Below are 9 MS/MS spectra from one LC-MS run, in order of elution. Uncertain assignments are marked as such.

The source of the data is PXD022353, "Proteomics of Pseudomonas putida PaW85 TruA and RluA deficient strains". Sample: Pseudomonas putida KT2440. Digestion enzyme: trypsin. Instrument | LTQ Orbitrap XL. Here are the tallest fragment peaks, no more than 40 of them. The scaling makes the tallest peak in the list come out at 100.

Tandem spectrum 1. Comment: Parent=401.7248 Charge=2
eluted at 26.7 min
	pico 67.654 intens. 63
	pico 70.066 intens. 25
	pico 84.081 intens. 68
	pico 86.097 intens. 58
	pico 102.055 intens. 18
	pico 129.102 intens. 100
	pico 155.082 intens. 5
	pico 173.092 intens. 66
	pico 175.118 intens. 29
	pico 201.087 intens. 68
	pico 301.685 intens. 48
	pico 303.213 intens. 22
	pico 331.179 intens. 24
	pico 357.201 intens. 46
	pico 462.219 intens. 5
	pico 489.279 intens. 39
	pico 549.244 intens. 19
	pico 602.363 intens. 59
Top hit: AELGEKR, probability 0.75
Fragment annotation: 175.118 [y1], 303.213 [y2], 489.279 [y4], 602.363 [y5], 301.685 [y5++], 201.087 [b2], 357.201 [y6-H2O++], 173.092 [a2], 84.081 [K-NH3 immonium], 86.097 [L/I immonium], 102.055 [E immonium]

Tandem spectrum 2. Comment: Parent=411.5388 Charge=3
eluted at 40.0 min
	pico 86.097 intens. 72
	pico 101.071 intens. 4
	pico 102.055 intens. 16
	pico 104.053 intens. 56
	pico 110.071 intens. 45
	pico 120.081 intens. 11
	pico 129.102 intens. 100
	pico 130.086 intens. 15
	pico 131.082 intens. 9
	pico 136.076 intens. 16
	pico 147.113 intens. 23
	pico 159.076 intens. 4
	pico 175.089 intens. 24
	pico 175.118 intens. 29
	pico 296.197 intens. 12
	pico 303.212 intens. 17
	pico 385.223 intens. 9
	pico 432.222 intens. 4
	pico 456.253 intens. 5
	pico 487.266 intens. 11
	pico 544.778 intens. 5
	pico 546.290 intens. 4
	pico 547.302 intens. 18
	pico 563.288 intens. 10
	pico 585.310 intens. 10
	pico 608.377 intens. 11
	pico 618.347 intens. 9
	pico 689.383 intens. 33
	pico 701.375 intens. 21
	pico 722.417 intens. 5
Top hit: GSDGSKPWDKR, probability 0.90
Monoisotopic mass: 1231.5945 Da | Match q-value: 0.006
Fragment annotation: 175.118 [y1], 303.212 [y2], 701.375 [y5], 487.266 [y8++], 544.778 [y9++]

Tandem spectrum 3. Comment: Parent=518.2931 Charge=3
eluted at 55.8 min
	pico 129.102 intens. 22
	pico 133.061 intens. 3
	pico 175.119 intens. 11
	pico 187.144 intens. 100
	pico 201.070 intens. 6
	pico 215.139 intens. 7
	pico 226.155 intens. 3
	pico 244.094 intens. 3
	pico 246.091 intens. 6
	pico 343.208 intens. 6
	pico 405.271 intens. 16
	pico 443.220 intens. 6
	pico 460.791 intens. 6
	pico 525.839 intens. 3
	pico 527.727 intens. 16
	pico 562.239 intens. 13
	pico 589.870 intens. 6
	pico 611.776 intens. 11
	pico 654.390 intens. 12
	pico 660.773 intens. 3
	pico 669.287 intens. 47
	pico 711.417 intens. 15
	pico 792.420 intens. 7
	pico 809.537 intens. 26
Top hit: MNEQLQPLKKPAR, probability 0.80; or MNEQLQPLKKAPR, probability 0.20
Fragment annotation for the first candidate: 175.119 [y1], 343.208 [y3], 809.537 [y7], 405.271 [y7++], 525.839 [y9++], 589.870 [y10++], 654.390 [y11++], 711.417 [y12++], 246.091 [b2], 460.791 [y8-NH3++]

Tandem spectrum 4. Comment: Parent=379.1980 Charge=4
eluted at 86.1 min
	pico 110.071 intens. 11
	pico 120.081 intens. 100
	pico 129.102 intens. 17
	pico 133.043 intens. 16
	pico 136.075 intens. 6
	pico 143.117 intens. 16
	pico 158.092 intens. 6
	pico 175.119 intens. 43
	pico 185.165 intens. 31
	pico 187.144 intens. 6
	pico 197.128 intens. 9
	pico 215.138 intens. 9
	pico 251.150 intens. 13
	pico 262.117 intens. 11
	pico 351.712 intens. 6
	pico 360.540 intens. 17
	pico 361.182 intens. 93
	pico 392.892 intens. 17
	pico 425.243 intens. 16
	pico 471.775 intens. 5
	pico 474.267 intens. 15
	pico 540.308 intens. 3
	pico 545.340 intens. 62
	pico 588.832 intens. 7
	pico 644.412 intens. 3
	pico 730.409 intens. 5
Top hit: unidentified

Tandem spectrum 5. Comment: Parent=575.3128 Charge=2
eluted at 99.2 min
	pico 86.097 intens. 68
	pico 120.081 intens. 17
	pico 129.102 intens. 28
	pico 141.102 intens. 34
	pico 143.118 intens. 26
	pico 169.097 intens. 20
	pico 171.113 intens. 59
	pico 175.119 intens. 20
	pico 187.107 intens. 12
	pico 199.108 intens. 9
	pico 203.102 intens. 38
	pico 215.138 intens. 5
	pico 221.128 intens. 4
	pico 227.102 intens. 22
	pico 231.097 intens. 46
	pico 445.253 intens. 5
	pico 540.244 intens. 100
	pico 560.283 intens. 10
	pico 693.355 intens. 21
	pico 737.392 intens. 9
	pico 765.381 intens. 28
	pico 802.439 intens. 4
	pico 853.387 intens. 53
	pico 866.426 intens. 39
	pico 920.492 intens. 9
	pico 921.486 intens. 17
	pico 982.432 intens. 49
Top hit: not identified

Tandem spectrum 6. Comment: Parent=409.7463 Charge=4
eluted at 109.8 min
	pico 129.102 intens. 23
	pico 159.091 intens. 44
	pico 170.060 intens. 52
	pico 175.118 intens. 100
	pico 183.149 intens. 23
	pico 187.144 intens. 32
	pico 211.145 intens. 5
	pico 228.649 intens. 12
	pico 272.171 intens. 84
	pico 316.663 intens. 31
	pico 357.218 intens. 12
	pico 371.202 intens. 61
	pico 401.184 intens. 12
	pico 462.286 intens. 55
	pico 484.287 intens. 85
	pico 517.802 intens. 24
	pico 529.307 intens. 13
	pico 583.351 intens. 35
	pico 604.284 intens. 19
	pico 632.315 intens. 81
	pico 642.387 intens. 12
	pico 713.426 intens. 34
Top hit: unknown

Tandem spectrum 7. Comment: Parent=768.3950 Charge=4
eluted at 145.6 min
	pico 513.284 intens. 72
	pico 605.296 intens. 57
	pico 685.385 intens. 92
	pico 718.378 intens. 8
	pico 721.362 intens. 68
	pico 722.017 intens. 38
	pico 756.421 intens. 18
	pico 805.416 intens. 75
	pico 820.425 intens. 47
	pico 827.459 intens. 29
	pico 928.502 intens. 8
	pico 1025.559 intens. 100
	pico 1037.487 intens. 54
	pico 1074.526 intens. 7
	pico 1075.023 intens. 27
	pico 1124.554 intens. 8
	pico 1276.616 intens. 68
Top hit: no peptide assigned

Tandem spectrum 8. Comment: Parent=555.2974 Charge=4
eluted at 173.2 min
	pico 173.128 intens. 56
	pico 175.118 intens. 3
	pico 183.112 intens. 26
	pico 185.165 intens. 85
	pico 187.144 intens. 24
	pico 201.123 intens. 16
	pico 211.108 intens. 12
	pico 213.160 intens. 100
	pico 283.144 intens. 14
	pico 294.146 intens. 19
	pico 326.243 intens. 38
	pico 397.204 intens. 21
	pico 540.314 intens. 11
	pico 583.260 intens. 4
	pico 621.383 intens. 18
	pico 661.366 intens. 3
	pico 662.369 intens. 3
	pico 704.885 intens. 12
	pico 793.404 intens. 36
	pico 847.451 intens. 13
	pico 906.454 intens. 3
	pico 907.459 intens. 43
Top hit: YFTIGEVSELC[Carbamidomethyl]AVKPHVLR, probability 0.90
Monoisotopic mass: 2217.1616 Da | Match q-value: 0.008
Fragment annotation: 175.118 [y1], 621.383 [y5], 540.314 [y9++], 661.366 [y11++], 704.885 [y12++], 847.451 [y15++], 907.459 [b16-H2O++], 283.144 [a2]

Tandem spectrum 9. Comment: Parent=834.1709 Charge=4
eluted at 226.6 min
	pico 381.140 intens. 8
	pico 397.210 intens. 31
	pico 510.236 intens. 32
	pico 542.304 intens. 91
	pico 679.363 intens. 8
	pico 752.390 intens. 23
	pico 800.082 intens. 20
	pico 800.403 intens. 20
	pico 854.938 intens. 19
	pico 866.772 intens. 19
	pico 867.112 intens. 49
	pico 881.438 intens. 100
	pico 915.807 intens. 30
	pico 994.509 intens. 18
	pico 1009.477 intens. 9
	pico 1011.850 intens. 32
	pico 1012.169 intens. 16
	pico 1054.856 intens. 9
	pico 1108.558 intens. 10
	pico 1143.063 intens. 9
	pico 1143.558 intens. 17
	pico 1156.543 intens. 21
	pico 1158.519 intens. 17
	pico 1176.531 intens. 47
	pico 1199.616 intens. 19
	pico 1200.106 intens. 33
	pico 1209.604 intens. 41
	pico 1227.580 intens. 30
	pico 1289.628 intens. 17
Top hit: AVADTEYSVLNDVFTGPTLIAFSNEHPGAAAR, probability 0.65; or AVEGTEYSVLNDAFKGPTLIAFSNEHPGAAAR selected as M+1, probability 0.25
Fragment annotation for the first candidate: 542.304 [y6], 679.363 [y7], 1009.477 [y10], 1156.543 [y11], 1227.580 [y12], 854.938 [y17++], 1143.063 [y22++], 1199.616 [y23++], 800.082 [y23+++], 1143.558 [y22++ isotope]